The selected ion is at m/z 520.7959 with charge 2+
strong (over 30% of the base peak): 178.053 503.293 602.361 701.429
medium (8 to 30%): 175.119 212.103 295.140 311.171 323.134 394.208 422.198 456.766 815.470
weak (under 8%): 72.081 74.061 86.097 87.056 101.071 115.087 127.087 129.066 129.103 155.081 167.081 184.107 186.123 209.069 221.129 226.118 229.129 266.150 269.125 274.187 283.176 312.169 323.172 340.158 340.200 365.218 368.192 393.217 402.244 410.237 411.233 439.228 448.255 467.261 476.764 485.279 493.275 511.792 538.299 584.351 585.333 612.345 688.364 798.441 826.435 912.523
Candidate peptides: {"AGPNVVTQVR": "confident"}
Monoisotopic mass: 1039.5774 Da
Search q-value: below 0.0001
From protein: Large ribosomal subunit protein uL3 (rplC, A0A9R0NRA0)
Residues: 34-43
Taxon: Amycolatopsis mediterranei
Measured neutral mass: 1039.577 Da
Peak assignments:
175.119 y1
274.187 y2
402.244 y3
503.293 y4
602.361 y5
701.429 y6
815.470 y7
912.523 y8
456.766 y8^2+
485.279 y9^2+
129.066 b2
226.118 b3
340.158 b4
439.228 b5
538.299 b6
584.351 y5-H2O
585.333 y5-NH3
798.441 y7-NH3
448.255 y8-NH3^2+
476.764 y9-NH3^2+
323.134 b4-NH3
422.198 b5-NH3
101.071 a2
312.169 a4
411.233 a5
511.792 parent-H2O^2+
127.087 internal GP-CO
155.081 internal GP
184.107 internal PN-CO
212.103 internal PN
269.125 internal GPN
311.171 internal PNV
368.192 internal GPNV
410.237 internal PNVV
72.081 imm. V
74.061 imm. T
87.056 imm. N

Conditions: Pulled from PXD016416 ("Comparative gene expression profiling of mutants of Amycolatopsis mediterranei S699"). Source organism: Amycolatopsis mediterranei S699. The sample: material: cells. Digestion was done with trypsin. Acquisition was done on Q Exactive.